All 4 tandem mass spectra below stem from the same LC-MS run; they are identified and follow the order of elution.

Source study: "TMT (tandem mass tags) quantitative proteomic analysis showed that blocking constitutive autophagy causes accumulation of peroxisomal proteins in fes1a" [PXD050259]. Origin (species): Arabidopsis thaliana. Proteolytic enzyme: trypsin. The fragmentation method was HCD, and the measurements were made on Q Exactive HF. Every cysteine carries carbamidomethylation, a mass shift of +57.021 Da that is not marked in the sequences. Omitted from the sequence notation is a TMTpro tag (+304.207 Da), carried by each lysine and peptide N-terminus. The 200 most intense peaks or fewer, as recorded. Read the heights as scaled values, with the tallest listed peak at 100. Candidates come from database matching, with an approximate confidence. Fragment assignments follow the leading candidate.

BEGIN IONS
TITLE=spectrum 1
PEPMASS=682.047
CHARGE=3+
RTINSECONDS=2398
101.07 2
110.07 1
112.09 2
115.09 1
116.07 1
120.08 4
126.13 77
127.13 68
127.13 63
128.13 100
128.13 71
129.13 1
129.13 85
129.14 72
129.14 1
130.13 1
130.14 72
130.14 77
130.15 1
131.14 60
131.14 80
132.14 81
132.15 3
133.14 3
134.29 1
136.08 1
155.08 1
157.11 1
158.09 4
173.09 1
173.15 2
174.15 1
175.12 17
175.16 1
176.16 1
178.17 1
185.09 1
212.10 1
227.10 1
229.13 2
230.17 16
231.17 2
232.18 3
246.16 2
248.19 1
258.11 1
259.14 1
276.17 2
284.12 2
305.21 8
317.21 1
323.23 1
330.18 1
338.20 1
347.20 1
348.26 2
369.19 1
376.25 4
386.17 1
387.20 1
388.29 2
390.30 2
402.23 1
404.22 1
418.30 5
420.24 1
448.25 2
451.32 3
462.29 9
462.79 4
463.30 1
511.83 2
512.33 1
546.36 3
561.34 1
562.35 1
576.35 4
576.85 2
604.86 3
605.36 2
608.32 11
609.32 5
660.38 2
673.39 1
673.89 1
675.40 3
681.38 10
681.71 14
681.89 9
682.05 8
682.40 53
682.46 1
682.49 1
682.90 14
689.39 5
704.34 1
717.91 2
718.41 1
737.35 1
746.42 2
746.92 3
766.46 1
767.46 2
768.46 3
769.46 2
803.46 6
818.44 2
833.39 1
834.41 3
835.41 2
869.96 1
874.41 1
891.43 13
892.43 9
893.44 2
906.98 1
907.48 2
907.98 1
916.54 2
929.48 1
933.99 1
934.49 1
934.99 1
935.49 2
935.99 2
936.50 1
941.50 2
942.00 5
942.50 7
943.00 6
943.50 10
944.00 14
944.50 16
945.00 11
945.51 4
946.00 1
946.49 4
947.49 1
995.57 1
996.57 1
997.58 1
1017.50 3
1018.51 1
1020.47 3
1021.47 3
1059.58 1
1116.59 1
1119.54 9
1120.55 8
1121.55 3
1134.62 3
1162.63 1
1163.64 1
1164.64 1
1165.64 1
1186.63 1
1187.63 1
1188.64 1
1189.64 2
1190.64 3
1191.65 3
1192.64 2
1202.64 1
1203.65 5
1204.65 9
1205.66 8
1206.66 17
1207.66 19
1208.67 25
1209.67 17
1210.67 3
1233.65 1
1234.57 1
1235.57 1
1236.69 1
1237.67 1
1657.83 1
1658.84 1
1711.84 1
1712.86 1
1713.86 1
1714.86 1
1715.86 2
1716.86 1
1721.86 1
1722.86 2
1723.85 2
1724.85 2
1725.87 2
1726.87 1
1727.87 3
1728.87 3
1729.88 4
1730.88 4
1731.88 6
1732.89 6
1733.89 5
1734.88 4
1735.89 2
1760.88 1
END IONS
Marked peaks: 101.07 (imm Q), 112.09 (imm R-NH3), 120.08 (imm F), 126.13 (reporter ion), 127.13 (reporter ion), 127.13 (reporter ion), 128.13 (reporter ion), 128.13 (reporter ion), 129.13 (reporter ion), 129.13 (reporter ion), 129.14 (reporter ion), 129.14 (reporter ion), 130.13 (reporter ion), 130.14 (reporter ion), 130.14 (reporter ion), 130.15 (reporter ion), 131.14 (reporter ion), 131.14 (reporter ion), 132.14 (reporter ion), 132.15 (reporter ion), 133.14 (reporter ion), 157.11 (y(1)-H2O), 158.09 (y(1)-NH3), 175.12 (y(1)), 259.14 (y(2)-NH3), 276.17 (y(2)), 284.12 (internal EGP), 305.21 (whole tag), 348.26 (a(1)), 376.25 (b(1)), 387.20 (y(3)-NH3), 404.22 (y(3)), 462.29 (b(3)++), 462.79 (b(3)++ iso1), 463.30 (b(3)++ iso2), 511.83 (b(4)++), 512.33 (b(4)++ iso1), 576.35 (b(5)++), 576.85 (b(5)++ iso1), 604.86 (b(6)++), 605.36 (b(6)++ iso1), 608.32 (y(5)), 609.32 (y(5) iso1), 681.38 (p+++), 681.71 (p+++ iso1), 682.05 (p+++ iso2), 717.91 (b(8)++), 718.41 (b(8)++ iso1), 737.35 (y(6)), 746.42 (b(9)++), 746.92 (b(9)++ iso1), 834.41 (y(7)), 835.41 (y(7) iso1), 874.41 (y(8)-NH3), 891.43 (y(8)), 892.43 (y(8) iso1), 893.44 (y(8) iso2), 1020.47 (y(9)), 1021.47 (y(9) iso1), 1119.54 (y(10)), 1120.55 (y(10) iso1), 1121.55 (y(10) iso2), 1234.57 (y(11)), 1235.57 (y(11) iso1)
Match: AKDVEGPEGFQTR via the M+2 peak
Estimated confidence: 99%
Precursor neutral mass: 2043.119 Da (M+2 peak)

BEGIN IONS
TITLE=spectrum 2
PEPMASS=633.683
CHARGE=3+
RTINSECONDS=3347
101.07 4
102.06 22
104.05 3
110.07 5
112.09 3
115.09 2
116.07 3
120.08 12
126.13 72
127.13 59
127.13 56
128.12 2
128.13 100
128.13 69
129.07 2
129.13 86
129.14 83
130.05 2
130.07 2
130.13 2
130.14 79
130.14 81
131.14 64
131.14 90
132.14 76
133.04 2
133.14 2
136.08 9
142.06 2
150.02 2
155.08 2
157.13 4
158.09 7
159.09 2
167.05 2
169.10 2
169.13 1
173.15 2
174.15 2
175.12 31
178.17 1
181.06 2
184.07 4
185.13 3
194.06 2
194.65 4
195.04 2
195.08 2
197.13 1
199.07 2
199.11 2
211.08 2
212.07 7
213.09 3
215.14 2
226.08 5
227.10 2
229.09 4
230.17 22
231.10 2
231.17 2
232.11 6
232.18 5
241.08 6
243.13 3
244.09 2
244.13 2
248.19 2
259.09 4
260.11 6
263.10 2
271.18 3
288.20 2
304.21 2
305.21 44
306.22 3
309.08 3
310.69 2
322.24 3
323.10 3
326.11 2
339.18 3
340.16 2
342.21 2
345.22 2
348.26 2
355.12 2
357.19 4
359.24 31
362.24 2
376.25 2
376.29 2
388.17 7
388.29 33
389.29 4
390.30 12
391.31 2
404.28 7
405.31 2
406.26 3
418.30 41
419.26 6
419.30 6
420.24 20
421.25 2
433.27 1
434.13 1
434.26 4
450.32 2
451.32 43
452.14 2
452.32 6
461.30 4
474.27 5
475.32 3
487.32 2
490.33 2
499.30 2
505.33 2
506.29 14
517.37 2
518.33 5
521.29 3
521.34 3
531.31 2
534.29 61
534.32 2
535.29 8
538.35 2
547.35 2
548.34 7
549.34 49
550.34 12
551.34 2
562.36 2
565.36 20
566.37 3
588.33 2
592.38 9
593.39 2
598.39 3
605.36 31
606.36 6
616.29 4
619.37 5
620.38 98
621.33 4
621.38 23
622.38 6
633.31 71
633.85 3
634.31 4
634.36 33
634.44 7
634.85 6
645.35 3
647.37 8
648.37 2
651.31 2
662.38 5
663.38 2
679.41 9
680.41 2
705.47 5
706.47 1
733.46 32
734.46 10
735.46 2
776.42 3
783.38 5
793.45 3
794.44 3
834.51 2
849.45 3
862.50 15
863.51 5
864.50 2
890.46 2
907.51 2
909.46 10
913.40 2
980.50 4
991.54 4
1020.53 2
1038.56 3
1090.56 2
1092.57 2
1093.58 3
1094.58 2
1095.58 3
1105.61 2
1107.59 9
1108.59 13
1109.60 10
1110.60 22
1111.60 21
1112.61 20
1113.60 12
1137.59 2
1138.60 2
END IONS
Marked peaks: 102.06 (imm E), 104.05 (imm M), 126.13 (reporter ion), 127.13 (reporter ion), 127.13 (reporter ion), 128.12 (reporter ion), 128.13 (reporter ion), 128.13 (reporter ion), 129.13 (reporter ion), 129.14 (reporter ion), 130.13 (reporter ion), 130.14 (reporter ion), 130.14 (reporter ion), 131.14 (reporter ion), 131.14 (reporter ion), 132.14 (reporter ion), 133.14 (reporter ion), 305.21 (whole tag), 306.22 (whole tag iso1), 390.30 (a(1)), 391.31 (a(1) iso1), 418.30 (b(1)), 419.30 (b(1) iso1), 451.32 (y(1)), 452.32 (y(1) iso1), 521.34 (a(2)), 547.35 (y(2)-H2O), 548.34 (y(2)-NH3), 549.34 (b(2)), 550.34 (b(2) iso1), 565.36 (y(2)), 566.37 (y(2) iso1), 592.38 (a(3)), 593.39 (a(3) iso1), 620.38 (b(3)), 621.38 (b(3) iso1), 622.38 (b(3) iso2), 662.38 (y(3)-NH3), 663.38 (y(3)-NH3 iso1), 679.41 (y(3)), 680.41 (y(3) iso1), 705.47 (a(4)), 706.47 (a(4) iso1), 733.46 (b(4)), 734.46 (b(4) iso1), 735.46 (b(4) iso2), 776.42 (y(4)-NH3), 793.45 (y(4)), 834.51 (a(5)), 862.50 (b(5)), 863.51 (b(5) iso1), 864.50 (b(5) iso2), 890.46 (y(5)-NH3), 991.54 (b(6))
Match: IMAIEENNNNK via the M+1 peak
Estimated confidence: 98%
Precursor neutral mass: 1898.027 Da (M+1 peak)

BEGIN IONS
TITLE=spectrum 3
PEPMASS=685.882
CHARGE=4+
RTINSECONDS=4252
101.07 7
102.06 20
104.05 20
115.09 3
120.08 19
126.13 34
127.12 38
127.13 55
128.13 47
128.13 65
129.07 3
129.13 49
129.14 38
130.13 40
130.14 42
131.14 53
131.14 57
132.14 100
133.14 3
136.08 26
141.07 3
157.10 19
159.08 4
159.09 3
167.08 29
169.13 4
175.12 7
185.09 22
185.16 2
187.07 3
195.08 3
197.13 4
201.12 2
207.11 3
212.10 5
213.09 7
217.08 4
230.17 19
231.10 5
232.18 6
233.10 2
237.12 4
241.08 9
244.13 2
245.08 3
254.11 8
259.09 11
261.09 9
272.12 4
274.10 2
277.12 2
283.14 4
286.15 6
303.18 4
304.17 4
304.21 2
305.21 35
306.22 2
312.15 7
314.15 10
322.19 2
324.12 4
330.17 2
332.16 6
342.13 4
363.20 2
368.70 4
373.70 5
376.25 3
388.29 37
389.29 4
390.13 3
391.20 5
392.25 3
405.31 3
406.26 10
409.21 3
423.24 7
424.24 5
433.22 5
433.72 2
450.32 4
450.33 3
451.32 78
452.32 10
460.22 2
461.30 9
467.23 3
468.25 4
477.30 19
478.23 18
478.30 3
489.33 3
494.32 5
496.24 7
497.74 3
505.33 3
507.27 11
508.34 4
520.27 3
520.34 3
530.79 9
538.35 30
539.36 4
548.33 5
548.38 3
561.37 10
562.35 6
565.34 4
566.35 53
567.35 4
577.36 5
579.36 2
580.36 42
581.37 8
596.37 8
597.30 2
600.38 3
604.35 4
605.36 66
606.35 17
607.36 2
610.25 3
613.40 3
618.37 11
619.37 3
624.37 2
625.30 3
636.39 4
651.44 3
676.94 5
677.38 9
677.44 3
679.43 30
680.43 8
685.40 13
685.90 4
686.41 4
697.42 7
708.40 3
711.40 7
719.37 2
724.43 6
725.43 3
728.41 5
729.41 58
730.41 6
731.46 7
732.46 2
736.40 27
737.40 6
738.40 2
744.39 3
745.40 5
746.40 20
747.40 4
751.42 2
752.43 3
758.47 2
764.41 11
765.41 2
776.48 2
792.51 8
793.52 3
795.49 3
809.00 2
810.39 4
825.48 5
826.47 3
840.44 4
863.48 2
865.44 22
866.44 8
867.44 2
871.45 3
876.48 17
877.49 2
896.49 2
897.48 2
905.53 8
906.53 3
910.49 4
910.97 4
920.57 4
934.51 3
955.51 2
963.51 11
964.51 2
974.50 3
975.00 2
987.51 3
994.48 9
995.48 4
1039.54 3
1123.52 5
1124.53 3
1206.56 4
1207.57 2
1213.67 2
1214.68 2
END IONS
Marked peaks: 101.07 (imm Q), 102.06 (imm E), 104.05 (imm M), 126.13 (reporter ion), 127.12 (reporter ion), 127.13 (reporter ion), 128.13 (reporter ion), 128.13 (reporter ion), 129.13 (reporter ion), 129.14 (reporter ion), 130.13 (reporter ion), 130.14 (reporter ion), 131.14 (reporter ion), 131.14 (reporter ion), 132.14 (reporter ion), 133.14 (reporter ion), 136.08 (imm Y), 305.21 (whole tag), 306.22 (whole tag iso1), 390.13 (internal MEE), 406.26 (b(1)), 451.32 (y(1)), 452.32 (y(1) iso1), 477.30 (b(2)), 478.30 (b(2) iso1), 562.35 (y(2)-H2O), 577.36 (a(3)), 580.36 (y(2)), 581.37 (y(2) iso1), 605.36 (b(3)), 676.94 (y(6)++), 677.44 (y(6)++ iso1), 679.43 (y(3)), 680.43 (y(3) iso1), 697.42 (internal TYK), 708.40 (a(4)), 719.37 (b(4)-NH3), 724.43 (internal YKQ), 736.40 (b(4)), 737.40 (b(4) iso1), 738.40 (b(4) iso2), 758.47 (y(7)++), 792.51 (y(4)), 793.52 (y(4) iso1), 809.00 (y(8)++), 825.48 (internal TYKQ), 826.47 (internal ETYK), 865.44 (b(5)), 866.44 (b(5) iso1), 867.44 (b(5) iso2), 920.57 (y(5)), 974.50 (b(11)++), 975.00 (b(11)++ iso1), 994.48 (b(6)), 995.48 (b(6) iso1), 1123.52 (b(7)), 1124.53 (b(7) iso1), 1206.56 (b(8)-H2O), 1207.57 (b(8)-H2O iso1)
Match: TAQMEEETYKQLVEK via the M+1 peak
Estimated confidence: 99%
Precursor neutral mass: 2739.499 Da (M+1 peak)

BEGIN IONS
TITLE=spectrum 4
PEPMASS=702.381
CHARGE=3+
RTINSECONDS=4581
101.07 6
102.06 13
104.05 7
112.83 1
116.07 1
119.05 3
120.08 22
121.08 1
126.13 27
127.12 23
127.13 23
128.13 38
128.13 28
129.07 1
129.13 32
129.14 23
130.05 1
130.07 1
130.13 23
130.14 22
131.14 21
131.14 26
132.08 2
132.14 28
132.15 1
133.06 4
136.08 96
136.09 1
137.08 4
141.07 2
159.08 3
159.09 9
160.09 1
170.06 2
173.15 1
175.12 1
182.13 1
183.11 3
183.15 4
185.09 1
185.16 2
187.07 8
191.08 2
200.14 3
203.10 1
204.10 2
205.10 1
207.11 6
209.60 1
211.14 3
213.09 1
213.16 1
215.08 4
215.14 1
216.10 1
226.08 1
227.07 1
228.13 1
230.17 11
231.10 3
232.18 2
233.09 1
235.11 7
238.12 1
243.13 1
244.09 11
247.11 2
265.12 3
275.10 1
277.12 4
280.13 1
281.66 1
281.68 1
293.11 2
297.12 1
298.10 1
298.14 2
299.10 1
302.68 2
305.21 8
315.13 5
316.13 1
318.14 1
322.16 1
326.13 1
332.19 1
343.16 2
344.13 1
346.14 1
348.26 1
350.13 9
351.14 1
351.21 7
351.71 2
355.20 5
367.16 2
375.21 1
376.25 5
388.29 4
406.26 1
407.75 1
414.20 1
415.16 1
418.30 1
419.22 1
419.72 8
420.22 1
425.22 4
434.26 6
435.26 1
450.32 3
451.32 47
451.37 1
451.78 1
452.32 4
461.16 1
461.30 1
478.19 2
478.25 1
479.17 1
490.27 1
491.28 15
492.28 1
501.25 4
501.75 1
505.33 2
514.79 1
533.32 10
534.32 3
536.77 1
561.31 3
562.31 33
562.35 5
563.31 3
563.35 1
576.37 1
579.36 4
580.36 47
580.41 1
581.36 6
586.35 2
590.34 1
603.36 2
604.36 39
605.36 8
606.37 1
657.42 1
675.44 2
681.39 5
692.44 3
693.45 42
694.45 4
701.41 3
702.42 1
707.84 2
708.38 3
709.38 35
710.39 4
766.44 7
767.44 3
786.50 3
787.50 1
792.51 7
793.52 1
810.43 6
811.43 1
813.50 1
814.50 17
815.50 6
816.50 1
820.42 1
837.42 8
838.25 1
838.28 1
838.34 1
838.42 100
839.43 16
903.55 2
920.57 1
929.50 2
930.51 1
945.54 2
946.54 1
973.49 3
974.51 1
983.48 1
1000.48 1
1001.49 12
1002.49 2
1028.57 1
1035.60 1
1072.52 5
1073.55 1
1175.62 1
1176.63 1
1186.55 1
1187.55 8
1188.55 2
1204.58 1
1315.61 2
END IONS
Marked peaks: 102.06 (imm E), 104.05 (imm M), 126.13 (reporter ion), 127.12 (reporter ion), 127.13 (reporter ion), 128.13 (reporter ion), 128.13 (reporter ion), 129.13 (reporter ion), 129.14 (reporter ion), 130.13 (reporter ion), 130.14 (reporter ion), 131.14 (reporter ion), 131.14 (reporter ion), 132.14 (reporter ion), 132.15 (reporter ion), 136.08 (imm Y), 137.08 (imm Y iso1), 159.09 (imm W), 160.09 (imm W iso1), 281.68 (y(2)-H2O++), 305.21 (whole tag), 375.21 (y(3)-NH3++), 406.26 (a(1)), 434.26 (b(1)), 435.26 (b(1) iso1), 451.32 (y(1)), 452.32 (y(1) iso1), 505.33 (a(2)), 533.32 (b(2)), 534.32 (b(2) iso1), 562.35 (y(2)-H2O), 563.35 (y(2)-H2O iso1), 576.37 (a(3)), 580.36 (y(2)), 581.36 (y(2) iso1), 586.35 (b(3)-H2O), 604.36 (b(3)), 605.36 (b(3) iso1), 606.37 (b(3) iso2), 766.44 (y(3)), 767.44 (y(3) iso1), 786.50 (a(5)), 787.50 (a(5) iso1), 814.50 (b(5)), 815.50 (b(5) iso1), 816.50 (b(5) iso2), 929.50 (y(4)), 930.51 (y(4) iso1), 945.54 (b(6)), 946.54 (b(6) iso1), 1028.57 (b(7)-H2O), 1175.62 (b(8)), 1176.63 (b(8) iso1)
Match: EVAPIMTEYWEK via the M+1 peak
Estimated confidence: 99%
Precursor neutral mass: 2104.121 Da (M+1 peak)